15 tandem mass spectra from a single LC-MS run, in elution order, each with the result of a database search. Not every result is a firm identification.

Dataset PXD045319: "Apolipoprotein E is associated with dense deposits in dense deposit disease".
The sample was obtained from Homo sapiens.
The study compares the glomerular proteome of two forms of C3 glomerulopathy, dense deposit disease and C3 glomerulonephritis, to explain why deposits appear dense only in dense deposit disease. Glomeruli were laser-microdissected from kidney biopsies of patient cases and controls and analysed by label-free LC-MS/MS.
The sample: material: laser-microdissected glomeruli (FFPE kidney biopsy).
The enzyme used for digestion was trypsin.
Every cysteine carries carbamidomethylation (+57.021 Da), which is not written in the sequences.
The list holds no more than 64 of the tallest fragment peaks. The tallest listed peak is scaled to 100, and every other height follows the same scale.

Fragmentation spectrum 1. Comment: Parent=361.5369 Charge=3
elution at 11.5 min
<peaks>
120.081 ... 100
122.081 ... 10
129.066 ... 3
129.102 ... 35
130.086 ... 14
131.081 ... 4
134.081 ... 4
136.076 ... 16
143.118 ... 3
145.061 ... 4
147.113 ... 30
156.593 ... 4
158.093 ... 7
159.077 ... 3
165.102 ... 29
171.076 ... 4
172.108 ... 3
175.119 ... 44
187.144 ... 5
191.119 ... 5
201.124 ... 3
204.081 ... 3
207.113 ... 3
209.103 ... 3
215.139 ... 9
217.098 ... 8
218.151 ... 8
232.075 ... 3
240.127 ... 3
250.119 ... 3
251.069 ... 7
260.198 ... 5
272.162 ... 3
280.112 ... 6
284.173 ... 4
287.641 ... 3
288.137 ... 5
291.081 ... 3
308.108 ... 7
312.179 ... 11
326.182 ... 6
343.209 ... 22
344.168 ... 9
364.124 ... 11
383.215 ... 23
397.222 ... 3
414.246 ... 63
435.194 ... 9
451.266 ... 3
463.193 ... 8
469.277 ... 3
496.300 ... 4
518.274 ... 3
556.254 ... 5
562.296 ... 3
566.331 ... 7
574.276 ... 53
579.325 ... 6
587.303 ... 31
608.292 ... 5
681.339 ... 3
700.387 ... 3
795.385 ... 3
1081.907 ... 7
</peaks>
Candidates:
1. KE[Methyl]LSDIAHR (65%)
2. K[Methyl]ELSDIAHR (25%)
3. something unlisted (10%)
The fragments leave the site open.
Fragment matches, assuming the first: y1 (175.119) | b5 (587.303) | y3 (383.215) | y2 (312.179) | y1-NH3 (158.093) | y2^2 (156.593) | y4 (496.300) | y6-NH3 (681.339) | b2 (272.162) | b6 (700.387) | y7-H2O^2 (397.222)

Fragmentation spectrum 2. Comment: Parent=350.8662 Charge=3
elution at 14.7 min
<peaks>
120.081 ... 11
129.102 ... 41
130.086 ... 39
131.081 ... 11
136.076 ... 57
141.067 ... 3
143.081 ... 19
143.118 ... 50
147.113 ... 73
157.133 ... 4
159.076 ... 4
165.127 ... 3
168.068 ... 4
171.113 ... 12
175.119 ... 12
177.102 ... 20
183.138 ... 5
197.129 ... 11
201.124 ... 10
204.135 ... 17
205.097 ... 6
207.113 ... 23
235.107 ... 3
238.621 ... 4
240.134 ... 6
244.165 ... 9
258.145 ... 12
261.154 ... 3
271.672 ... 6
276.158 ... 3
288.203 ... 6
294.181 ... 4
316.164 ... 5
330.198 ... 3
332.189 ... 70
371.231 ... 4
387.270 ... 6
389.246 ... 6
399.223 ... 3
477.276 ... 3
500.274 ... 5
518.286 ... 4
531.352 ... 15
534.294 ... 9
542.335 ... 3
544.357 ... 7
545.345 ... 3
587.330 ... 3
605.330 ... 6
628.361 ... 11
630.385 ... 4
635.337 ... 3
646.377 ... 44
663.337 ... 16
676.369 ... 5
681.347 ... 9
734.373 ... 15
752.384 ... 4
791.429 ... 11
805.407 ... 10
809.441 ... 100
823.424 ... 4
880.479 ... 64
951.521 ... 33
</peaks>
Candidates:
1. VAAYDK[Methyl]LEK (90%)
Fragment matches: y6 (809.441) | y1 (147.113) | y7 (880.479) | imm(Y) (136.076) | a2 (143.118) | y5 (646.377) | y1-H2O (129.102) | y1-NH3 (130.086) | y8 (951.521) | int(AY-CO) (207.113) | int(AA) (143.081) | y4 (531.352) | y2-H2O (258.145) | b2 (171.113) | y5-H2O (628.361) | y6-H2O (791.429) | int(YDK[Methyl]L) (534.294) | y3 (389.246) | int(DK[Methyl]LE) (500.274) | y3-H2O (371.231) | int(AY) (235.107) | y2 (276.158)

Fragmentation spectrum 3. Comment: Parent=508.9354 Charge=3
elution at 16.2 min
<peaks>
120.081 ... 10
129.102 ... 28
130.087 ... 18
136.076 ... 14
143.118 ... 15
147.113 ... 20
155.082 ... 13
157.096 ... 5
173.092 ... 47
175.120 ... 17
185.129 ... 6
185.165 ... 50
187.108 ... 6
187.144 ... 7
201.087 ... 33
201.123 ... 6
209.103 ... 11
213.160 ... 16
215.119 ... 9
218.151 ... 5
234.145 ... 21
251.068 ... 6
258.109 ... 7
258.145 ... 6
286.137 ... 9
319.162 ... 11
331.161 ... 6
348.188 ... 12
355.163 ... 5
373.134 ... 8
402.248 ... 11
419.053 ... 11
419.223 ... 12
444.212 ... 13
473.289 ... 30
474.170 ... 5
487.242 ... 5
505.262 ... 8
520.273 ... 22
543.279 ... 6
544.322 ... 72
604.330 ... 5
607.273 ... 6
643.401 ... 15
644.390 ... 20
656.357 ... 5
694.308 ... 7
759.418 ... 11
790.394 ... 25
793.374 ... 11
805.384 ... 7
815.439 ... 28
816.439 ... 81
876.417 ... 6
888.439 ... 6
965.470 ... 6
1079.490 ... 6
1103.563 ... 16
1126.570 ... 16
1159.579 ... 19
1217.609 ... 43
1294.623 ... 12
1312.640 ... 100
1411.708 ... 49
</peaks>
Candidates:
1. IVADK[Methyl]DYSVTANSK (70%)
2. IVADKD[Methyl]YSVTANSK (15%)
3. IVAD[Methyl]KDYSVTANSK (5%)
The fragments leave the site open.
Fragment matches, assuming the first: y12 (1312.640) | a2 (185.165) | y13 (1411.708) | y1-H2O (129.102) | y5 (520.273) | y2 (234.145) | y1 (147.113) | y1-NH3 (130.087) | b2 (213.160) | y10 (1126.570) | imm(Y) (136.076) | int(ADK[Methyl]D) (444.212) | y12-H2O (1294.623) | y4 (419.223) | y3 (348.188) | y3-NH3 (331.161) | b8-H2O (888.439) | b6 (656.357)

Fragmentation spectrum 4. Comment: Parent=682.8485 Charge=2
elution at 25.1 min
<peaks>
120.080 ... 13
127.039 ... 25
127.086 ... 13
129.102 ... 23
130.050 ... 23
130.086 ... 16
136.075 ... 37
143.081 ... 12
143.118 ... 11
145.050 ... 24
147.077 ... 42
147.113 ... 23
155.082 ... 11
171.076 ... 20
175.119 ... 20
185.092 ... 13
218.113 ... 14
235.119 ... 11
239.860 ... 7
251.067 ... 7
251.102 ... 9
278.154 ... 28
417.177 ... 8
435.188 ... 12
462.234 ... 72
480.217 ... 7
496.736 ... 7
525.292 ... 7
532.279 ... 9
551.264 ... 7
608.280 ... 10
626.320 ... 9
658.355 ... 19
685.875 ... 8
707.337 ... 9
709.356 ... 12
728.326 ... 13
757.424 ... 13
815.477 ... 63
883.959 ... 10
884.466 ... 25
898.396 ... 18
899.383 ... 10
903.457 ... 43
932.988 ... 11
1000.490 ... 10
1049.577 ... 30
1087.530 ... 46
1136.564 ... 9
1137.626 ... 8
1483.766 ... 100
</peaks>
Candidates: not identified

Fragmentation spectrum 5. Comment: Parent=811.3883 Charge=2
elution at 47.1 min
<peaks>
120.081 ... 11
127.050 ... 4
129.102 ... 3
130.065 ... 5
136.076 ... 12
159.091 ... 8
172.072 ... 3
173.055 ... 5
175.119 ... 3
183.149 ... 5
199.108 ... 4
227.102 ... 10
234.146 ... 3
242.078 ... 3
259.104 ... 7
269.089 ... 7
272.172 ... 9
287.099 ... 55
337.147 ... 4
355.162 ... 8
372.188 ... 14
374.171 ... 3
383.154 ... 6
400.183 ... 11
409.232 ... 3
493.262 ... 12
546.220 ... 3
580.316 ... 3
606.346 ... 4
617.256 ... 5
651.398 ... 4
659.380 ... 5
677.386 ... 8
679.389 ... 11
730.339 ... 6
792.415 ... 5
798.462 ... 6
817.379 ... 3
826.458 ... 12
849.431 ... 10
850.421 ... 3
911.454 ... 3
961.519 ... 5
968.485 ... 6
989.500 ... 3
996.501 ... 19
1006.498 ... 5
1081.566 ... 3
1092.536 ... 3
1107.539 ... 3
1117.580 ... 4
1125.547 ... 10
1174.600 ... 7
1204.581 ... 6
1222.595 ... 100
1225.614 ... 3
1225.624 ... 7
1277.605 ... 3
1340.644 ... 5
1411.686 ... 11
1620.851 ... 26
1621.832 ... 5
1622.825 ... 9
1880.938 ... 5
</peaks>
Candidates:
1. N[Deamidated]GNLPEFGDAISTASK (85%)
2. NGN[Deamidated]LPEFGDAISTASK (15%)
The fragments leave the site open.
Fragment matches, assuming the first: y12 (1222.595) | b3 (287.099) | y10 (996.501) | a4 (372.188) | y5 (493.262) | b4 (400.183) | imm(F) (120.081) | y9 (849.431) | y11 (1125.547) | int(PE) (227.102) | y7 (677.386) | a3 (259.104) | b3-H2O (269.089) | y12-H2O (1204.581) | b4-NH3 (383.154) | b2 (173.055) | y7-H2O (659.380) | y8 (792.415) | int(PEFGDA) (617.256) | int(PE-CO) (199.108) | y6 (606.346) | int(PEFGD) (546.220) | y11-H2O (1107.539) | y1-H2O (129.102) | y2 (234.146) | int(PEF) (374.171) | int(GN) (172.072)

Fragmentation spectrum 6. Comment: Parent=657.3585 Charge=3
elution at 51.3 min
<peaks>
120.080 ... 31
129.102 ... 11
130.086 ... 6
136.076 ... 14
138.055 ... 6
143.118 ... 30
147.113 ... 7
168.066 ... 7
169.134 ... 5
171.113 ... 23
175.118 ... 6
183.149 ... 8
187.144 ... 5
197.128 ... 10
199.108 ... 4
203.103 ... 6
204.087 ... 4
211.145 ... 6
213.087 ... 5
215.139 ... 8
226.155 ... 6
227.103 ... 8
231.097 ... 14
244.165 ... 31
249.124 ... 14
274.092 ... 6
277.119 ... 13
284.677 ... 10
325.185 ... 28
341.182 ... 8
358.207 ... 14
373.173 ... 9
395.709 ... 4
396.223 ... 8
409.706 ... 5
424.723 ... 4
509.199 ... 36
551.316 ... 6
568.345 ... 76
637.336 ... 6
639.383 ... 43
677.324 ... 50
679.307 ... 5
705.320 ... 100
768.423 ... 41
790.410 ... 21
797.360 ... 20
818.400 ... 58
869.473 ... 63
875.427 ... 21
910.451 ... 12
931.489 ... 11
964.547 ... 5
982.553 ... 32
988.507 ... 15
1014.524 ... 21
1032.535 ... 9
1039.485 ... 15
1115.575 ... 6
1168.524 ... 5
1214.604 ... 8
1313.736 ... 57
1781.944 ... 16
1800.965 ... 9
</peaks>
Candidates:
1. VAPEE[Methyl]HPTLLTEAPLNPK (45%)
2. VAPE[Methyl]EHPTLLTEAPLNPK (40%)
The fragments leave the site open.
Fragment matches, assuming the first: int(PEE[Methyl]HPT) (705.320) | y5 (568.345) | y8 (869.473) | b6 (677.324) | y6 (639.383) | y7 (768.423) | y9 (982.553) | y2 (244.165) | a2 (143.118) | int(PLN) (325.185) | b2 (171.113) | b8 (875.427) | y16-H2O (1781.944) | b9 (988.507) | int(TE) (231.097) | y3 (358.207) | y1-H2O (129.102) | y5^2 (284.677) | int(TL-H2O) (197.128) | y3-NH3 (341.182) | int(APLN) (396.223) | int(TL) (215.139) | int(PL-CO) (183.149) | int(PE) (227.103) | y1 (147.113) | int(TE-CO) (203.103) | int(PL) (211.145) | y2-H2O (226.155) | y1-NH3 (130.086) | y5-NH3 (551.316) | y9-H2O (964.547) | int(TL-CO) (187.144) | int(TE-H2O) (213.087) | int(PT) (199.108)

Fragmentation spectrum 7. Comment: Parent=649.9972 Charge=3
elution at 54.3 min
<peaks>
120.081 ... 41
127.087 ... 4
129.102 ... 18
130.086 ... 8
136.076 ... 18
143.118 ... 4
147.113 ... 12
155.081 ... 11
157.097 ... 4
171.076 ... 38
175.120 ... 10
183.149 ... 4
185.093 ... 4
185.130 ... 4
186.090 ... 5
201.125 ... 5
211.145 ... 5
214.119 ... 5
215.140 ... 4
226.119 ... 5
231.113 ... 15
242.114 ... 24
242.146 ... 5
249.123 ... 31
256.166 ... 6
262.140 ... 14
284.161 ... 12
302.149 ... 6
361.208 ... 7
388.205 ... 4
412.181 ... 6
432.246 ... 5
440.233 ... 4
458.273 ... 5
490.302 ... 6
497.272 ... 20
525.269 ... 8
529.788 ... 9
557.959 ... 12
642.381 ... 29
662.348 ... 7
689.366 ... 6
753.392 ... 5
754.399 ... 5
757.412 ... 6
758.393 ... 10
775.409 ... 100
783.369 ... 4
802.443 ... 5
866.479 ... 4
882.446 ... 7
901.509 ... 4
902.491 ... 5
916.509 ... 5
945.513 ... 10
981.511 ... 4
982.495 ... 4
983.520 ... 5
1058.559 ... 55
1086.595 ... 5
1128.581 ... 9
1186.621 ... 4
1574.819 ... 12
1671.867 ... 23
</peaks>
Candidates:
1. EFPGFLEN[Deamidated]QKDPLAVDK (60%)
2. EFPGFLENQ[Deamidated]KDPLAVDK (35%)
The fragments leave the site open.
Fragment matches, assuming the first: imm(F) (120.081) | a2 (249.123) | y6 (642.381) | y15 (1671.867) | y1-H2O (129.102) | y2 (262.140) | y1 (147.113) | y15^3 (557.959) | y14 (1574.819) | y10 (1128.581) | y1-NH3 (130.086) | y3 (361.208) | y7 (757.412) | int(FPG) (302.149) | y4 (432.246)

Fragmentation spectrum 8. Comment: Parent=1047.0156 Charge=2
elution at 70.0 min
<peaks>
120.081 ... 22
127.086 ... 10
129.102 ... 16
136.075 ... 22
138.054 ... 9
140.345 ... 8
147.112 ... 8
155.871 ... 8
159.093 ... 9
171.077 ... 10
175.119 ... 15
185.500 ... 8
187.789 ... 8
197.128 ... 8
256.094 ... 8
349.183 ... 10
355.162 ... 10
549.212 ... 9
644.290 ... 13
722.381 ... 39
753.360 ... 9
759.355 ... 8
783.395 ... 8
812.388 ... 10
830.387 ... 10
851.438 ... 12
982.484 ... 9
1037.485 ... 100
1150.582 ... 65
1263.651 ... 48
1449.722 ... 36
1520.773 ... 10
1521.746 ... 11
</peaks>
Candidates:
1. DASVAEAWLLGQ[Deamidated]EPYLSSR (95%)
Fragment matches: y9 (1037.485) | y10 (1150.582) | y11 (1263.651) | y6 (722.381) | y12 (1449.722) | imm(Y) (136.075) | y1 (175.119) | b7 (644.290) | y7 (851.438) | y3 (349.183) | b4-H2O (355.162) | y13 (1520.773) | imm(W) (159.093) | b3-H2O (256.094)

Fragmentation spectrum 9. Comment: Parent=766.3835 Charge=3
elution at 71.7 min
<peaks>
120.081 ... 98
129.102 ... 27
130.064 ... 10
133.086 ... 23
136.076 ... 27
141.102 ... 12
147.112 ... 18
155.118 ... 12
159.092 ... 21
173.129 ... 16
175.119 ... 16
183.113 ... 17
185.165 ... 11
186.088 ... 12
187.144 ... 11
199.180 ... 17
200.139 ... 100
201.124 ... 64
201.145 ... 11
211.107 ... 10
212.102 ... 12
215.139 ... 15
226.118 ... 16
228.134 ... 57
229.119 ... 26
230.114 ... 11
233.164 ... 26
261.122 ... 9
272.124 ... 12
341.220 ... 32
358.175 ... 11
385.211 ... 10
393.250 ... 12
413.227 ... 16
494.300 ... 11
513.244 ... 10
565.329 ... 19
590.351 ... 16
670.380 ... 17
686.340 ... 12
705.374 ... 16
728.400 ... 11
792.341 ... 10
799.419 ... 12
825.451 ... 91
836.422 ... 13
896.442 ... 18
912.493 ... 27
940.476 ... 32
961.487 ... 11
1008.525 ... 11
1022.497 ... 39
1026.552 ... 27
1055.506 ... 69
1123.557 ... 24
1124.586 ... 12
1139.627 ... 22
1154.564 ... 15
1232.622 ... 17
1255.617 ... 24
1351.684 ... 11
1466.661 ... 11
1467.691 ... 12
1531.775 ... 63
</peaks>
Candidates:
1. EVFIQTLDDLTWMDAETK[Methyl]K (70%)
2. EVFIQTLDDLTWMDAE[Methyl]TKK (20%)
The fragments leave the site open.
Fragment matches, assuming the first: imm(F) (120.081) | a2 (201.124) | y8 (1022.497) | y1-H2O (129.102) | b2 (229.119) | y9 (1123.557) | imm(W) (159.092) | y15-NH3^2 (896.442) | y1 (147.112) | y5 (590.351) | y6 (705.374) | y7 (836.422) | y12 (1466.661) | y16^2 (961.487) | b3-H2O (358.175) | b2-H2O (211.107)

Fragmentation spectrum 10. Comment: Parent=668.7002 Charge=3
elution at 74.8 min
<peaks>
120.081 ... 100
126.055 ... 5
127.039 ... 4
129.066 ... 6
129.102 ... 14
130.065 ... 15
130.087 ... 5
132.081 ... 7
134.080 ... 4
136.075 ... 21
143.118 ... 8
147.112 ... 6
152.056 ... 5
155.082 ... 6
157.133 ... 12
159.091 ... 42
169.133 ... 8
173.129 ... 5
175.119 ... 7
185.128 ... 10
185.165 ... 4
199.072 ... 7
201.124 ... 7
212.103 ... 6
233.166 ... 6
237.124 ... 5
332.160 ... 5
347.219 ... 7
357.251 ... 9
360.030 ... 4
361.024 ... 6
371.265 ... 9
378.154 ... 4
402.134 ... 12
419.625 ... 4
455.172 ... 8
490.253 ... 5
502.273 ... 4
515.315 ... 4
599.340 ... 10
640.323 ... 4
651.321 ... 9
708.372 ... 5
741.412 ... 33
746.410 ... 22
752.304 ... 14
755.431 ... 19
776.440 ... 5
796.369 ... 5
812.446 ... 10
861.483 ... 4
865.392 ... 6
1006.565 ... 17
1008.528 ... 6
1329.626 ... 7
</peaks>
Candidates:
1. K[Methyl]EDLVFIFWAPESAPLK (60%)
2. KE[Methyl]DLVFIFWAPESAPLK (15%)
3. KED[Methyl]LVFIFWAPESAPLK (10%)
The fragments leave the site open.
Fragment matches, assuming the first: imm(F) (120.081) | imm(W) (159.091) | y7 (741.412) | b6 (746.410) | b8 (1006.565) | y1-H2O (129.102) | y8 (812.446) | b5 (599.340) | y3 (357.251) | y1 (147.112) | y1-NH3 (130.087) | y5 (515.315)

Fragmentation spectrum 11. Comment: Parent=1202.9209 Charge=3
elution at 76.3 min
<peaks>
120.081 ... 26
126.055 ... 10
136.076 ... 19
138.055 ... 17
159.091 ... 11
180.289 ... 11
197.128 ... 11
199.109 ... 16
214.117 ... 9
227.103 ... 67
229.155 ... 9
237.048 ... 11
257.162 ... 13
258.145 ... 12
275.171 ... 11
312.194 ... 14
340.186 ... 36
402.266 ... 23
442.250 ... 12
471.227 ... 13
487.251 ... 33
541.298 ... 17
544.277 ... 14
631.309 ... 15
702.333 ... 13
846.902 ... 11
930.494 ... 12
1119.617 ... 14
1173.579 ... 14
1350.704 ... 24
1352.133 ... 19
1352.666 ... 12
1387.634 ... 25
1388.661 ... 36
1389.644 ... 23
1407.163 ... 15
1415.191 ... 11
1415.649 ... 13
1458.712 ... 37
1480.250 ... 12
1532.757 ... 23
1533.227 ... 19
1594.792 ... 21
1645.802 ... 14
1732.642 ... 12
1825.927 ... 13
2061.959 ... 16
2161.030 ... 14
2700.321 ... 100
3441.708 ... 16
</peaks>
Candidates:
1. GFPEISFQPSSAVVVTWESVAPYQ[Deamidated]GPSRDPDQK (80%)
2. something unlisted (20%)
Fragment matches: y12 (1388.661) | int(PEI) (340.186) | y4 (487.251) | imm(F) (120.081) | imm(Y) (136.076) | int(PSSAVV) (541.298) | y18 (2061.959) | b6 (631.309) | y19 (2161.030) | b5 (544.277) | y15 (1645.802) | y2-H2O (257.162) | y2-NH3 (258.145) | imm(W) (159.091) | y26^2 (1415.191) | y2 (275.171)

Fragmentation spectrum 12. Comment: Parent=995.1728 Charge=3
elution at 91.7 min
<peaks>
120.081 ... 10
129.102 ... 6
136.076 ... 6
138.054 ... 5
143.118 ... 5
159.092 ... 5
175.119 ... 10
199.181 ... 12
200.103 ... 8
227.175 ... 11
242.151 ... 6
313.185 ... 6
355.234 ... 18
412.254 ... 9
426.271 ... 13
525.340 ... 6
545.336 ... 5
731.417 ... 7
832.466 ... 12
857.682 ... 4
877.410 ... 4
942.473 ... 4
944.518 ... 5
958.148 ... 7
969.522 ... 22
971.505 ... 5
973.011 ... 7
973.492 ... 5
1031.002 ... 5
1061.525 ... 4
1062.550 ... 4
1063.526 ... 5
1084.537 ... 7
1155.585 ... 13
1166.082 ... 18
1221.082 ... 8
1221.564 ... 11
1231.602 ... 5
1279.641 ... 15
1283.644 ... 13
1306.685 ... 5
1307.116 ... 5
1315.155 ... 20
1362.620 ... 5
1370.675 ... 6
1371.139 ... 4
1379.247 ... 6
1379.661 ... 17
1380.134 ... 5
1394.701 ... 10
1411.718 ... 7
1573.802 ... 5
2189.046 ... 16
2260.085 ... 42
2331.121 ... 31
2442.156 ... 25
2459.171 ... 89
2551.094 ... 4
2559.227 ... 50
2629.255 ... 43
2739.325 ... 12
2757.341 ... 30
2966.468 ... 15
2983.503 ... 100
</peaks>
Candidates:
1. ILQAVQAAEDAAGQALQQADHTWATVVR and a sodium ion in place of a proton (+21.982 Da), position not fixed by the fragments (90%)
Fragment matches: p (2983.503) | y23 (2459.171) | y25 (2629.255) | y21 (2260.085) | y22 (2331.121) | y26 (2757.341) | y23-NH3 (2442.156) | y8 (969.522) | y25^2 (1315.155) | b3 (355.234) | y20 (2189.046) | y24^2 (1279.641) | y11 (1283.644) | y10 (1155.585) | b4 (426.271) | a2 (199.181) | y26-H2O (2739.325) | y7 (832.466) | b2 (227.175) | y23-NH3^2 (1221.564) | y12-NH3 (1394.701) | y1 (175.119) | int(LQAV) (412.254) | int(QA) (200.103) | y23-H2O^2 (1221.082) | y9 (1084.537) | y12 (1411.718) | y6 (731.417) | b14-H2O (1370.675) | b5 (525.340) | int(LQA) (313.185) | int(LQ) (242.151) | y5 (545.336) | imm(W) (159.092) | b10 (1061.525)

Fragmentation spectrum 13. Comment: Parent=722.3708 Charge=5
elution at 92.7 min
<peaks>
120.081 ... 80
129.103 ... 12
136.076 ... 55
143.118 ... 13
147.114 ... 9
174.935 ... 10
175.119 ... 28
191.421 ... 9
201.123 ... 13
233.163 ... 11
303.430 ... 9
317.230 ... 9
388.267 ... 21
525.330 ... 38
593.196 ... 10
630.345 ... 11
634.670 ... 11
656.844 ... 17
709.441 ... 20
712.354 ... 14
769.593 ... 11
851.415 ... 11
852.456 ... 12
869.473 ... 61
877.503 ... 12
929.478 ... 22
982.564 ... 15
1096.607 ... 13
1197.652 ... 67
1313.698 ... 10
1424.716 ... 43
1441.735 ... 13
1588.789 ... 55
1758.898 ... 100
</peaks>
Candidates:
1. FQSAAIGALQEASEAYLVGLFEDTNLCAIHAK[Methyl]R (40%)
2. something unlisted (60%)
Fragment matches: y15 (1758.898) | imm(F) (120.081) | y10 (1197.652) | y7 (869.473) | imm(Y) (136.076) | y13 (1588.789) | y4 (525.330) | y1 (175.119) | y16^2 (929.478) | y3 (388.267) | y6 (709.441) | y11^2 (656.844) | y8 (982.564) | y12-H2O^2 (712.354) | y12 (1441.735) | y9 (1096.607) | y7-NH3 (852.456) | y2 (317.230)

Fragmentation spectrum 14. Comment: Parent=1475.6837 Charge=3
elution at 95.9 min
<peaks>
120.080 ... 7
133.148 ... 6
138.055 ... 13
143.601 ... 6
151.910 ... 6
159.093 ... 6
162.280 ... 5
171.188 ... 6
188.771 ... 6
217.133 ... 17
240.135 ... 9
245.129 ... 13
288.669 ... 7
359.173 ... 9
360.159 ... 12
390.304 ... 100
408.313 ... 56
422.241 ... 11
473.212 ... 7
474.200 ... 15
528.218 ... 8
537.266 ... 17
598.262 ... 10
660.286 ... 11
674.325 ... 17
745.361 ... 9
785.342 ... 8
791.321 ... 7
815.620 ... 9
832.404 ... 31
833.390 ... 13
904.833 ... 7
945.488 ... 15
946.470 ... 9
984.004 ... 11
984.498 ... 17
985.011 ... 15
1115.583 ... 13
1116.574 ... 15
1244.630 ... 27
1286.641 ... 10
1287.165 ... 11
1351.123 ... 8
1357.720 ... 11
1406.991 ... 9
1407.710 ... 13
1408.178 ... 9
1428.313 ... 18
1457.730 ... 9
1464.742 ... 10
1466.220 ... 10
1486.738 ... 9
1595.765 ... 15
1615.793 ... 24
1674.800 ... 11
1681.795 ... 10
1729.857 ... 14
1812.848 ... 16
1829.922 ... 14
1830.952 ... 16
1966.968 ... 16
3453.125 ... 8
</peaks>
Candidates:
1. AAPFNNWMESAM[Oxidation]EDLQDMFIVHTIEEIEGLISAHDQFK via the M+2 peak (60%)
2. AAPFNN[Deamidated]WMESAM[Oxidation]EDLQDMFIVHTIEEIEGLISAHDQFK via the M+1 peak (10%)
3. AAPFNNWM[Oxidation]ESAMEDLQDMFIVHTIEEIEGLISAHDQFK via the M+2 peak (10%)
4. AAPFN[Deamidated]NWMESAM[Oxidation]EDLQDMFIVHTIEEIEGLISAHDQFK via the M+1 peak (5%)
5. something unlisted (15%)
Fragment matches, assuming the first: y7 (832.404) | y11 (1244.630) | y14 (1615.793) | y5 (674.325) | y4 (537.266) | y17^2 M+1 (984.498) | y17 (1966.968) | y8 (945.488) | y16 (1829.922) | y10 (1115.583) | y17^2 (984.004) | y3 (422.241) | y12 (1357.720) | y29^2 (1681.795) | y22^2 (1286.641) | y25^2 (1464.742) | b6-NH3 (598.262) | y13 (1486.738) | y6 (745.361) | b3 (240.135) | int(PFN) (359.173) | int(HDQF) (528.218) | imm(F) (120.080) | int(PFNN) (473.212) | imm(W) (159.093)

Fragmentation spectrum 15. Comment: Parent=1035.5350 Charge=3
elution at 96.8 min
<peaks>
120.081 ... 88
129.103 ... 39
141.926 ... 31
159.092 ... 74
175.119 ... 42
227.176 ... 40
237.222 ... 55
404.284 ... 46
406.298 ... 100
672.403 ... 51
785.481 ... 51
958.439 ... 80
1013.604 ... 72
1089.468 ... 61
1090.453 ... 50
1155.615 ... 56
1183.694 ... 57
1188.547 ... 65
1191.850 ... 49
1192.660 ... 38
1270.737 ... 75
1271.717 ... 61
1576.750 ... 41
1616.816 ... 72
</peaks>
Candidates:
1. RLEGSDGGWMVQFLEQSGLDLLLEALAR via the M+1 peak (90%)
Fragment matches: imm(F) (120.081) | b9 (958.439) | y12 (1270.737) | imm(W) (159.092) | y9 (1013.604) | b11 (1188.547) | b10 (1089.468) | y11 (1183.694) | y6 (672.403) | y7 (785.481) | y1 (175.119) | b14 (1576.750) | int(LL) (227.176)